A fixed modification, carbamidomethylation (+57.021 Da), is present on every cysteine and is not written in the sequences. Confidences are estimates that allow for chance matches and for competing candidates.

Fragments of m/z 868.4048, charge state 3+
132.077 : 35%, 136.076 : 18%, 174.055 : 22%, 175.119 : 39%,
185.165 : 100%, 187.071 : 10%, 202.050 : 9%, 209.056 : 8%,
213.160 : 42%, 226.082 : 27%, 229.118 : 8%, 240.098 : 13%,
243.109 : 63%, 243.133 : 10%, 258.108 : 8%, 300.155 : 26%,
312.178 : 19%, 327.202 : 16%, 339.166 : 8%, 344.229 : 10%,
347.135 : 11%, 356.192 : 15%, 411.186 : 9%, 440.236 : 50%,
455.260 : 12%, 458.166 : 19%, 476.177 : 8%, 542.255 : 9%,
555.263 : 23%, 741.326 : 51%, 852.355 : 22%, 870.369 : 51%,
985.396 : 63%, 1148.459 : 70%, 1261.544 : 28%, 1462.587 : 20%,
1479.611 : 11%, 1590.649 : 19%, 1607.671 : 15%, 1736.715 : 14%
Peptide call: LVNQLDALEQW(diox)LYDEGEDQHR (prob. 0.90)
Mods: dioxidation on W11
Chemical formula: C112H167N31O41
Theoretical neutral mass: 2602.1936 Da
Intensity explained: 86%
Cleavages seen: 15 of 20
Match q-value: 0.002
Stretches of unproven order: L1-V2, L5-L8, G16-E17
Peak assignments: y1 at 175.119 | y2 at 312.178 | y3 at 440.236 | y4 at 555.263 | y6 at 741.326 | y7 at 870.369 | y8 at 985.396 | y9 at 1148.459 | y10 at 1261.544 | y11 at 1479.611 | y12 at 1607.671 | y13 at 1736.715 | b2 at 213.160 | b3 at 327.202 | b4 at 455.260 | y7-H2O at 852.355 | y11-NH3 at 1462.587 | y12-NH3 at 1590.649 | a2 at 185.165 | int. DA at 187.071 | int. LD at 229.118 | int. EQ-H2O at 240.098 | int. NQ at 243.109 | int. LE at 243.133 | int. EQ at 258.108 | int. LDA at 300.155 | int. QW(diox) at 347.135 | int. NQL at 356.192 | int. EQW(diox)-H2O at 458.166 | int. EQW(diox) at 476.177 | immonium Y at 136.076

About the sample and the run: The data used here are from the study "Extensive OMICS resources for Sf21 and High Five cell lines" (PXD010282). The study covers Spodoptera frugiperda and Trichoplusia ni. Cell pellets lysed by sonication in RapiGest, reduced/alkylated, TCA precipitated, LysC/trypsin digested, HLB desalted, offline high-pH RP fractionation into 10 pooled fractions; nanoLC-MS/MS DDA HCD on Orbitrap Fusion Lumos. Experimental condition: strain: Sf21; material: cells; extract: tryptic peptides, high pH reversed-phase prefractionated; method: MaxQuant Andromeda peak list, HCD FTMS. Protein cleavage by trypsin. Where isotope peaks gave a fragment's charge, it was converted to its singly charged m/z.